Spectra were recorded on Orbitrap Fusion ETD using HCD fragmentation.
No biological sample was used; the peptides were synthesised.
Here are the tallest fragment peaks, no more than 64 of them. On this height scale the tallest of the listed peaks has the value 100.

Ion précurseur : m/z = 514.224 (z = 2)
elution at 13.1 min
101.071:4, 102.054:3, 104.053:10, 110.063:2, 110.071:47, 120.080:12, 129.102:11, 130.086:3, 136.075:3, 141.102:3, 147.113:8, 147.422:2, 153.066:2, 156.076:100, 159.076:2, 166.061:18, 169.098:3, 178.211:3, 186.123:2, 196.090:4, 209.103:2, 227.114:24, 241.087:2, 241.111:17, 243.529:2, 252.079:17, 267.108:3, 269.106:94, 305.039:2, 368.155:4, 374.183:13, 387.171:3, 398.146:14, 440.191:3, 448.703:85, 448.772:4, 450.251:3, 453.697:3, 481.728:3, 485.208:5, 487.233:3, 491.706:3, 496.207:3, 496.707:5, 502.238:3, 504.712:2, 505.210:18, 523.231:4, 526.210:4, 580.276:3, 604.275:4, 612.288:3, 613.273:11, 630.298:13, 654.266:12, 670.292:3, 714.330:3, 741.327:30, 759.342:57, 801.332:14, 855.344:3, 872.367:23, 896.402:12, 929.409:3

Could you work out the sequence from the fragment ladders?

Precursor at m/z 514.224 and 2+, hence neutral mass 1026.433 Da.

y ladder (C-terminus first), start = water + proton (19.018):
y1 156.076: +137.058 = H
y2 227.114: +71.038 = A
y3 374.183: +147.069 = F
y4 502.238: +128.055 = Q
y5 630.298: +128.060 = Q
y6 759.342: +129.044 = E
y7 896.402: +137.060 = H
Taking the last y ion from MH+ leaves 131.04 = M

From a start of one proton (1.007), the b ions read from the N-terminal end:
b2 269.106: +268.099 = possibly H + M (order not shown)
b3 398.146: +129.040 = E
b4 526.210: +128.064 = Q
b5 654.266: +128.056 = Q
b6 801.332: +147.066 = F
b7 872.367: +71.035 = A
MH+ minus water minus the last b ion: 137.06 = H

The spectrum is assigned to MHEQQFAH, calculated mass 1026.434 Da.

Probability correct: 0.99
Marked peaks: immonium Q (101.071), immonium E (102.054), immonium M (104.053), immonium H (110.071), immonium F (120.080), y1 (156.076), y2-18 (209.103), y2 (227.114), a2 (241.111), internal-HE (267.108), b2 (269.106), y3 (374.183), b3 (398.146), y7-17^2+ (440.191), y7^2+ (448.703), y4-17 (485.208), y4 (502.238), internal-HEQQ (523.231), b4 (526.210), y5-17 (613.273), y5 (630.298), b5 (654.266), y6-18 (741.327), y6 (759.342), b6 (801.332), b7-17 (855.344), b7 (872.367), y7 (896.402)